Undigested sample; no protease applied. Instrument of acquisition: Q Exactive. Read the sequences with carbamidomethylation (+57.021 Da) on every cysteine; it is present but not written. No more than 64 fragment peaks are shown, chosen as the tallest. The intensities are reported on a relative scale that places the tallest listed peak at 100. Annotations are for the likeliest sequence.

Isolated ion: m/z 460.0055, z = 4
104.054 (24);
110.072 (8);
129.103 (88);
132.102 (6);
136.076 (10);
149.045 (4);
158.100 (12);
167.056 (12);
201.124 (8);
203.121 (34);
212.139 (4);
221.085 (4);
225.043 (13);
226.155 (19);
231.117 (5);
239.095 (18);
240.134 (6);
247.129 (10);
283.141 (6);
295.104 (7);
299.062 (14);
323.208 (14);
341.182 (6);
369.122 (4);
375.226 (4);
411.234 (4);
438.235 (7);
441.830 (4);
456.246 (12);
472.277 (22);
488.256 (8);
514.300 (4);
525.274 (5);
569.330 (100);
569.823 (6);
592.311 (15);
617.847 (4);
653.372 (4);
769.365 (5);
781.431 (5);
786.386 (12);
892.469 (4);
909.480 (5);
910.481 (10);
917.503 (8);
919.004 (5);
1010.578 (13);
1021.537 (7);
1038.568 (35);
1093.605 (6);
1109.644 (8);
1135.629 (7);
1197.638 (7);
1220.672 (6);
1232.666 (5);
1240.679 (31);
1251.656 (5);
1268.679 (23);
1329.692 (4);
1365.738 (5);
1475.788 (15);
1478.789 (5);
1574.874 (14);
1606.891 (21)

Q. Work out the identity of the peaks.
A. 132.102 (y1 +L), 247.129 (y2 +D), 375.226 (y3 +K), 472.277 (y4 +P), 569.330 (y5 +P), 1093.605 (y12), 1478.789 (y15 +EQK), 1606.891 (y16 +K), 231.117 (b2 +MV), 488.256 (b4 +KE), 1197.638 (b12), 1268.679 (b13 +A), 1365.738 (b14 +P), 1251.656 (b13-NH3), 203.121 (a2), 1240.679 (a13), 919.004 (prec++), 283.141 (int PGGA), 323.208 (int PPK), 341.182 (int PKD), 438.235 (int PPKD), 514.300 (int KEQK), 104.054 (imm M)

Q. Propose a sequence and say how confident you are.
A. MVKEQKGKGPGGAPPKDL
Est. probability: 0.99

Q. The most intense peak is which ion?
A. Identity of m/z 569.330: y5 - the last 5 residues (PPKDL), charge 1+.

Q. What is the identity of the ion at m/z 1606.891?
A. The signal at m/z 1606.891 corresponds to y16, namely the last 16 residues (KEQKGKGPGGAPPKDL), charge 1+.

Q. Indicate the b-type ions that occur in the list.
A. b2, b4, b12, b13 and b14.

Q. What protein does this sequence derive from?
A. Gastrokine-1 (Gkn1, Q9CR36), residues 100 to 117.